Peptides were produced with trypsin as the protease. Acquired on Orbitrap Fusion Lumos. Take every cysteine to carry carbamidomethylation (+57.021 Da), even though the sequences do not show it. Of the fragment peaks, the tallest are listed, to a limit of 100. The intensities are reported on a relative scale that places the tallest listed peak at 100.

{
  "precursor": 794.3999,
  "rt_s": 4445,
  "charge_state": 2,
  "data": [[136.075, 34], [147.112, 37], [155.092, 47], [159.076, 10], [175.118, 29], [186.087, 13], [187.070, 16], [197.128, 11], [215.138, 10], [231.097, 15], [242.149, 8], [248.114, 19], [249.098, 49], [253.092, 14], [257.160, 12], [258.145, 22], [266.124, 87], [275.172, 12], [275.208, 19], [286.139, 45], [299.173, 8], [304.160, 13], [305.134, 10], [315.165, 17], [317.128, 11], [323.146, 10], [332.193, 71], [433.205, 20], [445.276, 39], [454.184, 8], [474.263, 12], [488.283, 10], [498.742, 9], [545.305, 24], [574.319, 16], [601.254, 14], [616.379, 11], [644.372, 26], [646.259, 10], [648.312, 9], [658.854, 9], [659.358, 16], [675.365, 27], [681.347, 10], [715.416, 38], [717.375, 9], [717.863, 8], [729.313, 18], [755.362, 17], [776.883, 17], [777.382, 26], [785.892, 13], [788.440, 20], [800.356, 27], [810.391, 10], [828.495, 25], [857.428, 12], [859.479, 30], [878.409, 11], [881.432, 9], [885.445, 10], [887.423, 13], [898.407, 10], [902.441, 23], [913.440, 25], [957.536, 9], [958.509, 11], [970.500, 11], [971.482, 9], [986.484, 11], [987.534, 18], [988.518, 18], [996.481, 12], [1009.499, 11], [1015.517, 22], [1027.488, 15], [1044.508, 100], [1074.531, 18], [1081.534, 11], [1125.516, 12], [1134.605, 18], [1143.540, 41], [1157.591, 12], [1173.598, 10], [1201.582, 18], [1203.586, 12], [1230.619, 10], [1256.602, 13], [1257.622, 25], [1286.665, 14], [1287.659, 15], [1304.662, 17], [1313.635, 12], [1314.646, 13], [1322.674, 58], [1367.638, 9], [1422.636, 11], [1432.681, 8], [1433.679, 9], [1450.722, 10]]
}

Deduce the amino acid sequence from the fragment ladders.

Since the precursor at m/z 794.3999 has charge 2+, its neutral mass is 1586.785 Da.

y series | from C-terminus | start H2O + H+ (19.018):
y1 147.112: +128.094 = K
y2 275.172: +128.060 = Q
y3 332.193: +57.021 = G
y4 445.276: +113.083 = L/I
y5 574.319: +129.043 = E
y6 675.365: +101.046 = T
y7 788.440: +113.075 = L/I
y8 859.479: +71.039 = A
y9 987.534: +128.055 = Q
y10 1134.605: +147.071 = F
y12 1322.674: +188.069 = possibly G + M, or S + T
y13 1450.722: +128.048 = Q
End of the y ladder to MH+: 137.07 = H

b ladder from the N-terminus, baseline proton = 1.007:
b2 266.124: +265.117 = possibly H + Q
b3 323.146: +57.022 = G
b4 454.184: +131.038 = M
b5 601.254: +147.070 = F
b6 729.313: +128.059 = Q
b7 800.356: +71.043 = A
b8 913.440: +113.084 = L/I
b10 1143.540: +230.100 = possibly E + T, or M + V
b12 1313.635: +170.095 = possibly A + V, or G + L/I
MH+ - H2O - last b ion: 256.15 = possibly K + Q

The peptide comes out as HQGMFQALTEIGQK, calculated mass 1586.788 Da. These steps cannot tell L from I.

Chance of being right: 99%
Annotation:
y1: 147.11
internal QG: 186.09
internal LT-H2O: 197.13
internal LT: 215.14
internal TE: 231.10
b2-H2O: 248.11
b2-NH3: 249.10
y2-H2O: 257.16
y2-NH3: 258.15
b2: 266.12
y2: 275.17
internal IGQ: 299.17
b3-H2O: 305.13
y3-NH3: 315.17
internal QGM: 317.13
b3: 323.15
y3: 332.19
y4: 445.28
b4: 454.18
b9-H2O++: 498.74
y5: 574.32
b5: 601.25
b12-H2O++: 648.31
y6: 675.37
b6: 729.31
p-NH3++: 785.89
y7: 788.44
b7: 800.36
y8: 859.48
a8: 885.45
b8: 913.44
y9: 987.53
b9-H2O: 996.48
b10-H2O: 1125.52
y10: 1134.61
b10: 1143.54
b11: 1256.60
y12-H2O: 1304.66
b12: 1313.64
b12 isotope: 1314.65
y12: 1322.67
y13: 1450.72